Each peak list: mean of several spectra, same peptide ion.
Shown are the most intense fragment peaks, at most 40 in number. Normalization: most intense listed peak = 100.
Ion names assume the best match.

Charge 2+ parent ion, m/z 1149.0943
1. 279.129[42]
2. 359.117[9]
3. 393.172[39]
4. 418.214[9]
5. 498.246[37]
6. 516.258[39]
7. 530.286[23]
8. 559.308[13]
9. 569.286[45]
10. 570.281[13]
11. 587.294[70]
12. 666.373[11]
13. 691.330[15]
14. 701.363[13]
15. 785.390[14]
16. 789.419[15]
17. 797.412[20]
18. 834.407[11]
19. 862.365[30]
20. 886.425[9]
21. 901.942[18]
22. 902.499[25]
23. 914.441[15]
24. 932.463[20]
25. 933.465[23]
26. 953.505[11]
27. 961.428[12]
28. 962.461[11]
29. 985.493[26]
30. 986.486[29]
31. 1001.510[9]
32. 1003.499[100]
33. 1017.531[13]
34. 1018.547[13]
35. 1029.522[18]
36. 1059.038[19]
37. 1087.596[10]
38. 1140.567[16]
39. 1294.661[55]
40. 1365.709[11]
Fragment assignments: 279.129 = y2 | 393.172 = y3 | 691.330 = y6 | 1029.522 = y10 | 1294.661 = y13 | 516.258 = b5 | 587.294 = b6 | 785.390 = b8 | 932.463 = b9 | 1003.499 = b10 | 1365.709 = b14 | 498.246 = b5-H2O | 569.286 = b6-H2O | 914.441 = b9-H2O | 985.493 = b10-H2O | 559.308 = a6 | 1140.567 = prec-NH3^2+ | 570.281 = b6-H2O M+1 | 986.486 = b10-H2O M+1
Match: SDLTVAPTFAPPAPVAAANLNPY
P(correct): 90%
Modifications: none
Molecular formula: C106H161N25O32
Intensity explained: 66%
Backbone bonds with an ion: 10 of 22

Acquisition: The biological material was derived from Zea mays. The method of fragmentation was CID.